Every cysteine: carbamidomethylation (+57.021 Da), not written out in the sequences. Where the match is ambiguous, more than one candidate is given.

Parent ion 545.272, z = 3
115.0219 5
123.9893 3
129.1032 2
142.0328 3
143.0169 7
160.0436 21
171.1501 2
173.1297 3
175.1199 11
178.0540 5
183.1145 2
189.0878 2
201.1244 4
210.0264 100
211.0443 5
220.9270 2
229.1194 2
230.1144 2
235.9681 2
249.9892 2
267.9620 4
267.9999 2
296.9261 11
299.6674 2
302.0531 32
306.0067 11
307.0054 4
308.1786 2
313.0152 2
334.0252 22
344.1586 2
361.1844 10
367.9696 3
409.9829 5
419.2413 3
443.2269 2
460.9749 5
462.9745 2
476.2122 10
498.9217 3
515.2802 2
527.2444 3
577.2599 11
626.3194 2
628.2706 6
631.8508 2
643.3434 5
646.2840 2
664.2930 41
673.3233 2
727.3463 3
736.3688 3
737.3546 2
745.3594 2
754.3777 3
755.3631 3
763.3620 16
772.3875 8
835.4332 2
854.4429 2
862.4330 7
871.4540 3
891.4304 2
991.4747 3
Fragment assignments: y1 +R at 175.12, y3 +AD at 361.18, y4 +D at 476.21, y5 +T at 577.26, y6 +S at 664.29, y7 +V at 763.36, y8 +V at 862.43, y9 +E at 991.47, b2 +VT at 201.12, b6 at 643.34, b7 +E at 772.39, b8 +V at 871.45, y3-NH3 at 344.16, y6-H2O at 646.28, b2-H2O at 183.11, b5-NH3 at 527.24, b6-NH3 at 626.32, b7-H2O at 754.38, b7-NH3 at 755.36, a2 at 173.13, int TQNV at 443.23
Sequence: VTTQNVEVVSTDADR
How sure: 99%
PTMs: none | Molecular formula: C66H112N20O28 | Calculated mass: 1632.7955 Da | Share of listed intensity explained: 33% | Backbone bonds with an ion: 9 of 14 | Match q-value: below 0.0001 | Precursor neutral mass: 1632.794 Da

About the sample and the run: Digestion protease: trypsin. MS/MS acquired on Q Exactive.